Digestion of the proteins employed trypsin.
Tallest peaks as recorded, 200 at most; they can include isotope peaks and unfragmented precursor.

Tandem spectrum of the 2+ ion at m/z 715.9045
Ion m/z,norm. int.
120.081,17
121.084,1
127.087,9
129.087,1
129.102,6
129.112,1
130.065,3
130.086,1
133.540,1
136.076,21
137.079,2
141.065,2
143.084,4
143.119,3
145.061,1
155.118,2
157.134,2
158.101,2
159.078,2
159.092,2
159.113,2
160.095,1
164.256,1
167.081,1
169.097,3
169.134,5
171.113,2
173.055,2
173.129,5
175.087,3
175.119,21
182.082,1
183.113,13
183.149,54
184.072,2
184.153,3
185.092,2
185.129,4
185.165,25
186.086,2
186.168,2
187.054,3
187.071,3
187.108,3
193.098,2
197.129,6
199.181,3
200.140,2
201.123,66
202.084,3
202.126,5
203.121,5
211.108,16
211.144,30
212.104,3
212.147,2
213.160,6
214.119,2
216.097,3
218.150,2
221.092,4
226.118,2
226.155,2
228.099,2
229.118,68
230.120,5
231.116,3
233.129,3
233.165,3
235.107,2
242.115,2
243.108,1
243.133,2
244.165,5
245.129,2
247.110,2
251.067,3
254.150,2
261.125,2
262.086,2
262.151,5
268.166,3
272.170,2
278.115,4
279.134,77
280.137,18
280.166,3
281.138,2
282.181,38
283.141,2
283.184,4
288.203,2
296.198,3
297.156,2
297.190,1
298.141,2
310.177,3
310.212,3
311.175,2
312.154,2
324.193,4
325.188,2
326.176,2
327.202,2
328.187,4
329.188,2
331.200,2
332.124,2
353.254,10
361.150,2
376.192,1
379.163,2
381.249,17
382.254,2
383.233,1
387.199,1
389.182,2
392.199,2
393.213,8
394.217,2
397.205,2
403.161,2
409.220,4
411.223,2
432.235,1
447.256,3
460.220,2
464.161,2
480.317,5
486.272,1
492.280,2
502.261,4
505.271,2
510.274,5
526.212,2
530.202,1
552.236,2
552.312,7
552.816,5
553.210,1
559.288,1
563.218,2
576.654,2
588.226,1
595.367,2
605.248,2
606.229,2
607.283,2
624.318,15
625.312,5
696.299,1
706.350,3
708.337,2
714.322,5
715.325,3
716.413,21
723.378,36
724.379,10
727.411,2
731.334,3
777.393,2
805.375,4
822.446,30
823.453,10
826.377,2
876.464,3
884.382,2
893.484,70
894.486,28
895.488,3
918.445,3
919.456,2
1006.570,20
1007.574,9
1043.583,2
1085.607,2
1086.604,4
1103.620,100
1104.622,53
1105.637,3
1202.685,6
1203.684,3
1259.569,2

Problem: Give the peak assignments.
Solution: 120.081 -> Imm-F, 121.084 -> Imm-F isotope, 129.112 -> Imm-R, 143.119 -> internal AV-CO, 157.134 -> internal LA-CO, 169.134 -> internal VP-CO, 171.113 -> internal AV, 175.119 -> y1, 183.149 -> internal PL-CO, 184.153 -> internal PL-CO isotope, 185.129 -> internal LA, 197.129 -> internal VP, 201.123 -> a2, 202.126 -> a2 isotope, 211.108 -> b2-H2O, 211.144 -> internal PL, 212.147 -> internal PL isotope, 214.119 -> internal VN, 216.097 -> internal NT, 229.118 -> b2, 230.120 -> b2 isotope, 235.107 -> internal FS, 262.151 -> y2, 282.181 -> internal PLA, 283.184 -> internal PLA isotope, 296.198 -> internal VVP, 310.177 -> b3-H2O, 310.212 -> internal VPL, 328.187 -> b3, 329.188 -> b3 isotope, 381.249 -> internal VPLA, 382.254 -> internal VPLA isotope, 409.220 -> y3, 480.317 -> internal PLAVV, 552.312 -> y10++, 552.816 -> y10++ isotope, 607.283 -> y5-NH3, 706.350 -> y6-NH3, 723.378 -> y6, 724.379 -> y6 isotope, 822.446 -> y7, 823.453 -> y7 isotope, 876.464 -> y8-NH3, 893.484 -> y8, 894.486 -> y8 isotope, 895.488 -> y8 2nd isotope, 1006.570 -> y9, 1007.574 -> y9 isotope, 1085.607 -> y10-H2O, 1103.620 -> y10, 1104.622 -> y10 isotope, 1202.685 -> y11, 1203.684 -> y11 isotope

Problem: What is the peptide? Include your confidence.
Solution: {"EVVPLAVVNTFSR": "99%"}

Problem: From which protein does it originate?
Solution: Uncharacterized protein (PTSG_10088, F2UPG3, Salpingoeca rosetta), residues 489 to 501.

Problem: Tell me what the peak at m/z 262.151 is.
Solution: m/z 262.151 is y2: the last 2 residues (SR), charge 1+.